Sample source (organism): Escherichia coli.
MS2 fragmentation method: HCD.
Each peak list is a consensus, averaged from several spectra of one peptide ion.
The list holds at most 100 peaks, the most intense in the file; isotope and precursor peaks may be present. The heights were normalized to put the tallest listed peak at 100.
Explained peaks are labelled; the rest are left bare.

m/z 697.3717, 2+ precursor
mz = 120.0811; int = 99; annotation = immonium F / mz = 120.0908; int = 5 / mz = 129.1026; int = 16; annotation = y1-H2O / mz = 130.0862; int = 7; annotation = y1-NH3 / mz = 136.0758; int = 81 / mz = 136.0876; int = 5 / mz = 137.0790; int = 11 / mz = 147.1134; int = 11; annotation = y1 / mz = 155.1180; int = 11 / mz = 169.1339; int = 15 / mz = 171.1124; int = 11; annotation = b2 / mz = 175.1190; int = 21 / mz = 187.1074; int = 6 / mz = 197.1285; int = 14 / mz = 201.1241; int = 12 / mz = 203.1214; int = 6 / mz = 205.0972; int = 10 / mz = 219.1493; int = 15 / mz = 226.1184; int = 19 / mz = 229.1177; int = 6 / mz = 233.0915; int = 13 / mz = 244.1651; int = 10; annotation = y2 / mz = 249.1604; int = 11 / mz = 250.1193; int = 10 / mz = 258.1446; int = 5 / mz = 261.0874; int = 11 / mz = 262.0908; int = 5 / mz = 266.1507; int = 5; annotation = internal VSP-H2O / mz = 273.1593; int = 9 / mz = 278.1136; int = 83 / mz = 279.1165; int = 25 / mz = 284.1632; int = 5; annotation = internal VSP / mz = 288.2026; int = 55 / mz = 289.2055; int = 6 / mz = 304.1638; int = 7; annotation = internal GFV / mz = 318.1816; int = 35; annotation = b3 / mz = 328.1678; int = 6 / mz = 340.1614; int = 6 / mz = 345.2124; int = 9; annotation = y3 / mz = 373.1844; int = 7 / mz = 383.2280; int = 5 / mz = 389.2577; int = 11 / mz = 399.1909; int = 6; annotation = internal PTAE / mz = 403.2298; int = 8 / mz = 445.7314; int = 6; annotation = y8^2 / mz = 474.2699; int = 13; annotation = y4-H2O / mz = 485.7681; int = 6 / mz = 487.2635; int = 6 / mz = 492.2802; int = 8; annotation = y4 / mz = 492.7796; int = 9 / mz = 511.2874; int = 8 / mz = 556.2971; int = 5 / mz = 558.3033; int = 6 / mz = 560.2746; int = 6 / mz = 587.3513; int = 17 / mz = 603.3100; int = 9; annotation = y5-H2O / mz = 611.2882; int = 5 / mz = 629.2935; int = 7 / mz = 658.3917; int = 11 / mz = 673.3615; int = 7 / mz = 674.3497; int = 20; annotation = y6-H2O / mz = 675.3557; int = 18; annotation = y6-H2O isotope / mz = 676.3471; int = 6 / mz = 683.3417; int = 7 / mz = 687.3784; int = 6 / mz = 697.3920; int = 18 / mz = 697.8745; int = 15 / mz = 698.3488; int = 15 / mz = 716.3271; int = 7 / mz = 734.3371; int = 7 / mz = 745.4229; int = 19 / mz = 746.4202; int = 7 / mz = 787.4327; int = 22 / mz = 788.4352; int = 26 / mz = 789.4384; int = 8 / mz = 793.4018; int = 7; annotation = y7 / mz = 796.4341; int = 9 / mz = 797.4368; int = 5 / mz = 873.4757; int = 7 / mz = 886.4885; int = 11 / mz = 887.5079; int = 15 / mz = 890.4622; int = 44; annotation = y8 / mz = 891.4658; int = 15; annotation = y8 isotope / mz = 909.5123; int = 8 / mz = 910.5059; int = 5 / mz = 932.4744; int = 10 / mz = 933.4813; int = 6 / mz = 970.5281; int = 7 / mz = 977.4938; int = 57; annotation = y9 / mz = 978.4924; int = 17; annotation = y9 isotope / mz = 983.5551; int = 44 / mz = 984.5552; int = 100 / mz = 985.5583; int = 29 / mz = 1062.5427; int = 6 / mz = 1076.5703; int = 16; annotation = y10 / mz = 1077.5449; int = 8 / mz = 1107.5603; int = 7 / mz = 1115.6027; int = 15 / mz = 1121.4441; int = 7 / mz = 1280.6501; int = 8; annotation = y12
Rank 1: IGFVSPTAEFTPK (prob. 0.99)
Modifications: none; Elemental formula: C66H100N14O19; Explained intensity: 30%; Backbone bonds with an ion: 10 of 12; Protein: UPF0194 membrane protein YbhG (ybhG, P75777); Protein positions: 277-289; Organism: Escherichia coli